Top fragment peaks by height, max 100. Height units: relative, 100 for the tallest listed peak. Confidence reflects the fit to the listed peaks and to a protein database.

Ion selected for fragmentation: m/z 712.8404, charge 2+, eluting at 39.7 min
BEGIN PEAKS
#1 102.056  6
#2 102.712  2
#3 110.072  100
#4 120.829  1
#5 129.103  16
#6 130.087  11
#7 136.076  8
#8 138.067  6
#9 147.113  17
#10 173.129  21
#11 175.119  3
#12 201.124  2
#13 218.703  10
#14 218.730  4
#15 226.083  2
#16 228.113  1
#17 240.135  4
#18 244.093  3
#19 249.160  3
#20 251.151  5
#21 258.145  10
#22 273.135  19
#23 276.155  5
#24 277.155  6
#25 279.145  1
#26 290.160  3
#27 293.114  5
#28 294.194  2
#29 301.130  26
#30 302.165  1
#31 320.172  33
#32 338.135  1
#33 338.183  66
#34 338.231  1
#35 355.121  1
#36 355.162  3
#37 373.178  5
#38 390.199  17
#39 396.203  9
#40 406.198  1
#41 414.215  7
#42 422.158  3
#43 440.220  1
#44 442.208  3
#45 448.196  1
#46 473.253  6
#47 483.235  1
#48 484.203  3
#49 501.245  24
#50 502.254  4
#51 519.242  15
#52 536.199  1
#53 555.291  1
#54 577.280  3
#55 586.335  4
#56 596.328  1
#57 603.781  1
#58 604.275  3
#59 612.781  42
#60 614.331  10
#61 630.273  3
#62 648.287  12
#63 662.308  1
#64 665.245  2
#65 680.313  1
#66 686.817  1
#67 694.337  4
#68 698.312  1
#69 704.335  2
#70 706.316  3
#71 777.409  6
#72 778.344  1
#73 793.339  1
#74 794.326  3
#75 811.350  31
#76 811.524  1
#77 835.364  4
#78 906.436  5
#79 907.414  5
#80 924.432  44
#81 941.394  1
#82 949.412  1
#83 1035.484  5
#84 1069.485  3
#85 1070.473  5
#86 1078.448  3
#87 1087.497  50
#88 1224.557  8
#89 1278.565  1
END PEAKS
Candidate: SLHYLYEENEK - 99%
Modified residues: none; Theoretical neutral mass: 1423.6620 Da; Cleavages seen: 9 of 10; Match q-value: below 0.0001; Protein's organism: Drosophila melanogaster; Precursor neutral mass: 1423.666 Da; Stretches of unproven order: S1-L2
Annotation: 102.056 -> immonium E, 110.072 -> immonium H, 129.103 -> y1-18, 130.087 -> y1-17, 136.076 -> immonium Y, 147.113 -> y1, 173.129 -> a2, 201.124 -> b2, 226.083 -> internal EN-18, 244.093 -> internal EN, 249.160 -> internal YL-28, 251.151 -> internal LH, 258.145 -> y2-18, 273.135 -> internal HY-28, 276.155 -> y2, 277.155 -> internal YL, 293.114 -> internal YE, 301.130 -> internal HY, 320.172 -> b3-18, 338.183 -> b3, 390.199 -> y3, 406.198 -> internal LYE, 414.215 -> internal LHY, 422.158 -> internal YEE, 440.220 -> internal YLY, 473.253 -> a4, 483.235 -> b4-18, 501.245 -> b4, 519.242 -> y4, 536.199 -> internal YEEN, 577.280 -> internal HYLY, 586.335 -> a5, 603.781 -> y9-18^2+, 612.781 -> y9^2+, 614.331 -> b5, 630.273 -> y5-18, 648.287 -> y5, 793.339 -> y6-18, 794.326 -> y6-17, 811.350 -> y6, 906.436 -> b7, 907.414 -> y7-17, 924.432 -> y7, 1035.484 -> b8, 1069.485 -> y8-18, 1070.473 -> y8-17, 1087.497 -> y8, 1224.557 -> y9, 1278.565 -> b10

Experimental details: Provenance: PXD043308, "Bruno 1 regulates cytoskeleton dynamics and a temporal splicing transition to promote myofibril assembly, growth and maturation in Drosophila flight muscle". The sample material stems from Drosophila melanogaster. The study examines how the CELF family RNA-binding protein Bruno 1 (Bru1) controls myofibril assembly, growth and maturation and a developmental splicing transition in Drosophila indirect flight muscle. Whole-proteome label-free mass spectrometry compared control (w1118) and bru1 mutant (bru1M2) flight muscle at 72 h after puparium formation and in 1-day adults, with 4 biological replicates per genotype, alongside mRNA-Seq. Experimental condition: material: flight muscle. The protease here was trypsin. Measured on Q Exactive HF (HCD).